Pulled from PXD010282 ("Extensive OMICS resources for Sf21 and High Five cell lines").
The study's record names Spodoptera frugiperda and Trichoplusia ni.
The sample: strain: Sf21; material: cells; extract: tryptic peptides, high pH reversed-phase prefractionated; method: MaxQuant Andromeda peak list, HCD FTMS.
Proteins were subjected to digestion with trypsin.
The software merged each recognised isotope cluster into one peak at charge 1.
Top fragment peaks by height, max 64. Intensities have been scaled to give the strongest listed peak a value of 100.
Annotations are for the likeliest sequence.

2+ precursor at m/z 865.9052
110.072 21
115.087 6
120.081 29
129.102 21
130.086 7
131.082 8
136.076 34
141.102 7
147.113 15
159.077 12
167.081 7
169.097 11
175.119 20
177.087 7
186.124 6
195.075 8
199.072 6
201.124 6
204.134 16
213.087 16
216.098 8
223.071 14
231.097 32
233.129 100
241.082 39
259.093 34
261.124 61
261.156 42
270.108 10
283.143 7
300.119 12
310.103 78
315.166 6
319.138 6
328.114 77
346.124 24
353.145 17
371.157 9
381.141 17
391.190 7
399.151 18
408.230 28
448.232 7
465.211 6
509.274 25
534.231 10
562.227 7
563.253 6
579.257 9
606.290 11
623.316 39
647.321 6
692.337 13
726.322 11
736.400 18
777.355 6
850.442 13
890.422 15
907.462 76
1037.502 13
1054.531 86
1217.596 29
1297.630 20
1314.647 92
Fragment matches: PY-CO internal at 233.129, y12 at 1314.647, y10 at 1054.531, b3-H2O at 328.114, y9 at 907.462, PY internal at 261.124, y3 at 261.156, b2-H2O at 241.082, y6 at 623.316, imm. Y at 136.076, b2 at 259.093, a2 at 231.097, y11 at 1217.596, imm. F at 120.081, y5 at 509.274, b3 at 346.124, y1-H2O at 129.102, y12-NH3 at 1297.630, y7 at 736.400, b4-H2O at 399.151, y2 at 204.134, y1 at 147.113, y8 at 850.442, y10-NH3 at 1037.502, PYFGNL internal at 692.337, SA internal at 159.077, AP internal at 169.097, y6-NH3 at 606.290, PYFGN internal at 579.257, SA-CO internal at 131.082, NT internal at 216.098, y1-NH3 at 130.086, AP-CO internal at 141.102, PYFG internal at 465.211, y2-H2O at 186.124, FGN internal at 319.138
Possible sequences:
* EESAPYFGNLNTFGGK (high)
Modifications: none | Molecular formula: C78H111N19O26 | Calculated monoisotopic mass: 1729.7948 Da | Precursor mass error: +0.6 ppm | Intensity explained: 74% | Bond coverage: 13 of 15 | Neutral mass: 1729.796 Da | Residues the ladder does not order: T12-F13